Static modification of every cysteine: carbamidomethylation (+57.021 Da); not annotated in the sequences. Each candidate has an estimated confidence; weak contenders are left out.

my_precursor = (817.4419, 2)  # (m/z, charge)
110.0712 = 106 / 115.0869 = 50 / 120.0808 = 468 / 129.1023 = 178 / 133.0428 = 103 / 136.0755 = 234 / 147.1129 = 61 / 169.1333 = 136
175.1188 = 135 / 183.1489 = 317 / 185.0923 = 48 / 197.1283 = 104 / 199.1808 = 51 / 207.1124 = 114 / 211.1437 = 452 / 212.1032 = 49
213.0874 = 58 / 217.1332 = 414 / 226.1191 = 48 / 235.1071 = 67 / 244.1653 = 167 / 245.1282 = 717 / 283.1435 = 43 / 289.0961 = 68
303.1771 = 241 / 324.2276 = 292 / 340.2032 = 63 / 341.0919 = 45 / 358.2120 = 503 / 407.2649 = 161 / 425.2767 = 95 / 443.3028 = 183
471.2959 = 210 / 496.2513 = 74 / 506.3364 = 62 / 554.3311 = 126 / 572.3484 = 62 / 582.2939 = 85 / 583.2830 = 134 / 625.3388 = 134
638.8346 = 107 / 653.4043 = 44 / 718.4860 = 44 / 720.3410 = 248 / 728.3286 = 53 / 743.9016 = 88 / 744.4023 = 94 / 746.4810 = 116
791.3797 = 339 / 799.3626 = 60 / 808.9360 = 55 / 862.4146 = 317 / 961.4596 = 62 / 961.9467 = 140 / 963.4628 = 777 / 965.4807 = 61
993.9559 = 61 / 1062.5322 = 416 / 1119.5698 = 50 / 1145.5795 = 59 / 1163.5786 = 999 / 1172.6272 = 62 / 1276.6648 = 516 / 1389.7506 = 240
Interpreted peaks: 175.1188 (y(1) +R), 496.2513 (y(4) +GTY), 583.2830 (y(5) +S), 720.3410 (y(6) +H), 791.3797 (y(7) +A), 862.4146 (y(8) +A), 963.4628 (y(9) +T), 1062.5322 (y(10) +V), 1163.5786 (y(11) +T), 582.2939 (y(11)++), 1276.6648 (y(12) +I), 638.8346 (y(12)++), 1389.7506 (y(13) +I), 743.9016 (y(14)++ +P), 245.1282 (b(2) +FP), 358.2120 (b(3) +I), 471.2959 (b(4) +I), 572.3484 (b(5) +T), 340.2032 (b(3)-H2O), 554.3311 (b(5)-H2O), 653.4043 (b(6)-H2O), 217.1332 (a(2)), 443.3028 (a(4)), 183.1489 (int. PI-CO), 211.1437 (int. PI), 324.2276 (int. PII), 425.2767 (int. PIIT), 110.0712 (imm H), 120.0808 (imm F), 136.0755 (imm Y), 744.4023 (y(14)++ isotope)
Peptide: FPIITVTAAHSGTYR
Reliability: 99%
Calculated monoisotopic mass: 1632.8624 Da | Share of listed intensity explained: 76% | Cleavages seen: 12 of 14 | Source protein: Platelet glycoprotein VI (GP6, Q9HCN6) | Measured neutral mass: 1632.869 Da | Order not shown by the fragments: G12-Y14

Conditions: Taxonomy: Homo sapiens. Fragmentation mode: HCD.